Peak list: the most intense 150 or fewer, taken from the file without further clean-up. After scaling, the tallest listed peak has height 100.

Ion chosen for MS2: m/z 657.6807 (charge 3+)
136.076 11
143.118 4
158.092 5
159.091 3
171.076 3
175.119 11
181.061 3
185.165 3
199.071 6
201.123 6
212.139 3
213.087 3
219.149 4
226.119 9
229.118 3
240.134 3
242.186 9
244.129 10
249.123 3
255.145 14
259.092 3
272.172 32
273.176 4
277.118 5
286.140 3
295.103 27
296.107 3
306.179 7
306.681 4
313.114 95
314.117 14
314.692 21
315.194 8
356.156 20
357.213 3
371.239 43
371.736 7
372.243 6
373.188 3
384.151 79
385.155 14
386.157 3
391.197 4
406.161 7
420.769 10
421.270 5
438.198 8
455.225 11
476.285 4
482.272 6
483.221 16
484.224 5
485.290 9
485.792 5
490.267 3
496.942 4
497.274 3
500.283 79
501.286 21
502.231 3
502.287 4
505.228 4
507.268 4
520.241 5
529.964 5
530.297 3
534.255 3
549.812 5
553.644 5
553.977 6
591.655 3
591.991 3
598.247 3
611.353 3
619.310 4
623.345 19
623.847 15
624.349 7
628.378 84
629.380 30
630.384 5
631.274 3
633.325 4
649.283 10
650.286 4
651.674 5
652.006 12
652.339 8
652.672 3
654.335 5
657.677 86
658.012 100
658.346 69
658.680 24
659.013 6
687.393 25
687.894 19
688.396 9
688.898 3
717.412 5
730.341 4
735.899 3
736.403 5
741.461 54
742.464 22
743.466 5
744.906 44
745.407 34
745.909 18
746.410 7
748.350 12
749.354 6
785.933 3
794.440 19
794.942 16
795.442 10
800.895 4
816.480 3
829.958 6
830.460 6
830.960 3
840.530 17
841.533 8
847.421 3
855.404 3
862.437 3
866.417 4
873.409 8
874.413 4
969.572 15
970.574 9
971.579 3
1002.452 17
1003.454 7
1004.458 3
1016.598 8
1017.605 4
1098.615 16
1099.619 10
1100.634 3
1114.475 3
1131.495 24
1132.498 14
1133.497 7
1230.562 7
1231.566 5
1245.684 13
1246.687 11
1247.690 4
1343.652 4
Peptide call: [-17.0265]-QSNAVDKFEEVLKEVPR
How sure: very high, 99%
Mass error: +4.7 ppm
Share of listed intensity explained: 91%
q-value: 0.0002
Protein match: Conserved carboxylase region (Cthe_0701, A3DDA7)
Protein positions: 313-329
Organism: Acetivibrio thermocellus
Fragment matches: 158.092 -> y_1-NH3 | 171.076 -> a_2 | 175.119 -> y_1 | 181.061 -> b_2-H2O | 199.071 -> b_2 | 201.123 -> internal EV-CO | 229.118 -> internal EV | 242.186 -> internal LK | 244.129 -> internal DK | 249.123 -> internal FE-CO | 255.145 -> y_2-NH3 | 259.092 -> internal EE | 272.172 -> y_2 | 273.176 -> y_2 isotope | 277.118 -> internal FE | 286.140 -> internal AVD | 295.103 -> b_3-H2O | 296.107 -> b_3-H2O isotope | 306.179 -> y_5-NH3++ | 306.681 -> y_5-NH3++ isotope | 313.114 -> b_3 | 314.117 -> b_3 isotope | 314.692 -> y_5++ | 315.194 -> y_5++ isotope | 356.156 -> a_4 | 357.213 -> internal KEV | 371.239 -> y_3 | 372.243 -> y_3 isotope | 384.151 -> b_4 | 385.155 -> b_4 isotope | 386.157 -> b_4 2nd isotope | 391.197 -> internal DKF | 406.161 -> internal FEE | 420.769 -> y_7++ | 421.270 -> y_7++ isotope | 455.225 -> a_5 | 476.285 -> y_8-H2O++ | 482.272 -> y_4-H2O | 483.221 -> b_5 | 484.224 -> b_5 isotope | 485.290 -> y_8++ | 485.792 -> y_8++ isotope | 490.267 -> internal VDKF | 500.283 -> y_4 | 501.286 -> y_4 isotope | 502.287 -> y_4 2nd isotope | 505.228 -> internal FEEV | 520.241 -> internal DKFE | 534.255 -> internal KFEE | 549.812 -> y_9++ | 553.644 -> y_14+++ | 553.977 -> y_14+++ isotope | 591.655 -> y_15+++ | 591.991 -> y_15+++ isotope | 598.247 -> b_6 | 611.353 -> y_5-NH3 | 623.345 -> y_10++ | 623.847 -> y_10++ isotope | 624.349 -> y_10++ 2nd isotope | 628.378 -> y_5 | 629.380 -> y_5 isotope | 630.384 -> y_5 2nd isotope | 651.674 -> parent-H2O+++ | 652.006 -> parent-NH3+++ | 652.339 -> parent-NH3+++ isotope | 652.672 -> parent-NH3+++ 2nd isotope | 657.677 -> parent+++ | 658.012 -> parent+++ isotope | 658.346 -> parent+++ 2nd isotope | 658.680 -> parent+++ 3rd isotope | 687.393 -> y_11++ | 687.894 -> y_11++ isotope | 688.396 -> y_11++ 2nd isotope | 688.898 -> y_11++ 3rd isotope | 735.899 -> y_12-H2O++ | 736.403 -> y_12-H2O++ isotope | 741.461 -> y_6 | 742.464 -> y_6 isotope | 743.466 -> y_6 2nd isotope | 744.906 -> y_12++ | 745.407 -> y_12++ isotope | 745.909 -> y_12++ 2nd isotope | 746.410 -> y_12++ 3rd isotope | 785.933 -> y_13-NH3++ | 794.440 -> y_13++ | 794.942 -> y_13++ isotope | 795.442 -> y_13++ 2nd isotope | 800.895 -> b_14++ | 829.958 -> y_14++ | 830.460 -> y_14++ isotope | 830.960 -> y_14++ 2nd isotope | 840.530 -> y_7 | 841.533 -> y_7 isotope | 855.404 -> b_8-H2O | 873.409 -> b_8 | 874.413 -> b_8 isotope | 969.572 -> y_8 | 970.574 -> y_8 isotope | 971.579 -> y_8 2nd isotope | 1002.452 -> b_9 | 1003.454 -> b_9 isotope | 1004.458 -> b_9 2nd isotope | 1098.615 -> y_9 | 1099.619 -> y_9 isotope | 1114.475 -> b_10-NH3 | 1131.495 -> b_10 | 1132.498 -> b_10 isotope | 1133.497 -> b_10 2nd isotope | 1230.562 -> b_11 | 1231.566 -> b_11 isotope | 1245.684 -> y_10 | 1246.687 -> y_10 isotope | 1247.690 -> y_10 2nd isotope | 1343.652 -> b_12

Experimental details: Recorded for this sample: organism: SEM1b microbial consortium (Ruminiclostridium thermocellum, Coprothermobacter proteolyticus, Methanothermobacter thermautotrophicus and others); material: cells from culture; medium: spruce cellulose medium; time: 23 h. Digestion enzyme: trypsin. Setup: Q Exactive, HCD.